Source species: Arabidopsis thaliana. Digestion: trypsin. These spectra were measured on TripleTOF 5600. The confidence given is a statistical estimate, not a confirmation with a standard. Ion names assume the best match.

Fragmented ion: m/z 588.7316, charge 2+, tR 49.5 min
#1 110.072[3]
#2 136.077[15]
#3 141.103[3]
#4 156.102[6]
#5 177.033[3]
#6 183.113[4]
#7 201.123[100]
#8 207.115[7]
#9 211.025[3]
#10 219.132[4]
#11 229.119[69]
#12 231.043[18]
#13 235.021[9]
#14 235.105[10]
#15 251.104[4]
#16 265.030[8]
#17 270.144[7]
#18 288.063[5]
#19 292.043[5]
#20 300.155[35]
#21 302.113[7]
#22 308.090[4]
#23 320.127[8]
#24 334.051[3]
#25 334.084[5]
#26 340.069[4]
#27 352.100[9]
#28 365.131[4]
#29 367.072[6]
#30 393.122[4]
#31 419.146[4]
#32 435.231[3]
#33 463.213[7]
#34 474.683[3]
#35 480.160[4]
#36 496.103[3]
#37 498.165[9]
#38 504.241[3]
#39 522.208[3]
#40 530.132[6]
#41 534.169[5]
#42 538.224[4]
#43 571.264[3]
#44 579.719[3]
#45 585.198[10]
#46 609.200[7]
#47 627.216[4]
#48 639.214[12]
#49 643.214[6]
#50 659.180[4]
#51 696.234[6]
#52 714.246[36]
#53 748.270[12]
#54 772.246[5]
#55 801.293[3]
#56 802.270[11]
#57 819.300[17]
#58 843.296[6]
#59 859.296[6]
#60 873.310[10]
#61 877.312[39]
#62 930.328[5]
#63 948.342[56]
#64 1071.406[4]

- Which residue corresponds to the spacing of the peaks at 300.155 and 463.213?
  The spacing comes out at 163.058. That corresponds to tyrosine (Y), residue mass 163.063.

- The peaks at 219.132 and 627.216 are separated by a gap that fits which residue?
  Gap: 408.084 | Match: cysteine (C) with glutathionylation | Residue mass: 408.077

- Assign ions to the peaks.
  219.132 = y(2) | 627.216 = y(3) | 714.246 = y(4) | 877.312 = y(5) | 948.342 = y(6) | 229.119 = b(2) | 300.155 = b(3) | 463.213 = b(4) | 1071.406 = b(7) | 609.200 = y(3)-H2O | 696.234 = y(4)-H2O | 859.296 = y(5)-H2O | 930.328 = y(6)-H2O | 201.123 = a(2) | 579.719 = p-H2O^2+ | 235.105 = internal AY | 251.104 = internal YS | 659.180 = internal YSC(+305.07) | 136.077 = imm Y

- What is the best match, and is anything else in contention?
  DLAYSC(+305.07)LS, 0.90

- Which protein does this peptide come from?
  Malate dehydrogenase 1, cytoplasmic (MDH1, P93819), residues 325 to 332 (shared; other genes: 7).